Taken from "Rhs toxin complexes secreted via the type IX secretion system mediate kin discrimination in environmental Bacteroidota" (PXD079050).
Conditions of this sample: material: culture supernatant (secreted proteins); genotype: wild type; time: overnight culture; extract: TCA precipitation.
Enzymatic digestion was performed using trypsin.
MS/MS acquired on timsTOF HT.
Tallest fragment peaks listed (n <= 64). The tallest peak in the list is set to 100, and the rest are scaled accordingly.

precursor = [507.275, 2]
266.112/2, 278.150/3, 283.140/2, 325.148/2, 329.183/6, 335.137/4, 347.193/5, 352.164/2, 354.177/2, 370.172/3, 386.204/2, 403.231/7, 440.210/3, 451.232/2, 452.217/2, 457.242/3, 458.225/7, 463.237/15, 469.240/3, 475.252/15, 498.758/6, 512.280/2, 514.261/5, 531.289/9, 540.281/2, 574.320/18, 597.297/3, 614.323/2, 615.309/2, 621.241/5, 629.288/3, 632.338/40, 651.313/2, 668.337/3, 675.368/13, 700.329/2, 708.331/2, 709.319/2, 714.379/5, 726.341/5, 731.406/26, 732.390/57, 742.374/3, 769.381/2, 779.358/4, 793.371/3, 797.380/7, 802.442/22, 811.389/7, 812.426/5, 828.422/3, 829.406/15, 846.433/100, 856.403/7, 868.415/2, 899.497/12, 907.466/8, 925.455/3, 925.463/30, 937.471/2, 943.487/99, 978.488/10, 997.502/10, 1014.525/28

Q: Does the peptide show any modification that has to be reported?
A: No reportable modification.

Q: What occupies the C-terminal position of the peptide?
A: Lysine, K.

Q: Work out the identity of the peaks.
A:
y4	403.231
y5 +Q	531.289
y6 +T	632.338
y7 +V	731.406
y8 +A	802.442
y9 +P	899.497
b3 +NPA	283.140
b7	668.337
y3-NH3	329.183
y4-NH3	386.204
y5-NH3	514.261
y6-H2O	614.323
y6-NH3	615.309
y7-NH3	714.379
b3-NH3	266.112
b7-NH3	651.313
p-NH3²⁺	498.758

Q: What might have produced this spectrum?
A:
1) NPAVTQGQAK (0.99)
Probably mixed in: APNGTVQEAK, 2+, precursor 507.77. Ions: y3 347.193, y4 475.252, b6 540.281, y5 574.320, y6 675.368, y7 732.390, b8 797.380, y8 846.433, b9 868.415, y9 943.487